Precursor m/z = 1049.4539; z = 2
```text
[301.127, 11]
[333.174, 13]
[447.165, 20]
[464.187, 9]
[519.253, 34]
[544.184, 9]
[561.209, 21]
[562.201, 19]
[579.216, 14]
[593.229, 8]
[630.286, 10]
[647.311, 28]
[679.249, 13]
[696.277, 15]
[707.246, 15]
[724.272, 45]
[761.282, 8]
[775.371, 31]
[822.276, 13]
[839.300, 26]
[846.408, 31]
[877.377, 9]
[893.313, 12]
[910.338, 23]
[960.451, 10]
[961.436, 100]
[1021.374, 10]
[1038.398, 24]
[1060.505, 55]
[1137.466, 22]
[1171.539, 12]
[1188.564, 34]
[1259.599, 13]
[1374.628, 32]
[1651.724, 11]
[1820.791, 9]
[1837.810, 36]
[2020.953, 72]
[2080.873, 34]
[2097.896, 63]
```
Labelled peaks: 333.17 (y3+) | 519.25 (y4+) | 647.31 (y5+) | 775.37 (y6+) | 846.41 (y7+) | 961.44 (y8+) | 1060.51 (y9+) | 1188.56 (y10+) | 1259.60 (y11+) | 1374.63 (y12+) | 1651.72 (y14+) | 1837.81 (y15+) | 447.17 (b3+) | 561.21 (b4+) | 724.27 (b5+) | 839.30 (b6+) | 910.34 (b7+) | 1038.40 (b8+) | 1137.47 (b9+) | 630.29 (y5-NH3+) | 1171.54 (y10-NH3+) | 1820.79 (y15-NH3+) | 544.18 (b4-NH3+) | 707.25 (b5-NH3+) | 822.28 (b6-NH3+) | 893.31 (b7-NH3+) | 1021.37 (b8-NH3+) | 696.28 (a5+) | 2097.90 (p+) | 301.13 (internal WN) | 579.22 (internal WNYD)
Peptide: MEWNYDAQVN(deam)AQQWADK
Reliability: very high
Not ruled out: none
PTMs: deamidation on N10
Elemental formula: C92H128N24O31S
Precursor error: +1.6 ppm
Matched intensity: 81%
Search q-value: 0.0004
Protein's organism: Mus musculus
Observed mass: 2096.893 Da

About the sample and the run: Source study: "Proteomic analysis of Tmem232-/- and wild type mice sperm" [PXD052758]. The sample originates from Mus musculus. Recorded for this sample: material: sperm from caudal epididymis; time: 8 weeks old; multiplexed genotypes: Tmem232 knockout and wild type. The enzyme used for digestion was trypsin. Tandem mass spectra were obtained on timsTOF Pro. Note that fragments of known charge are reported as if singly charged.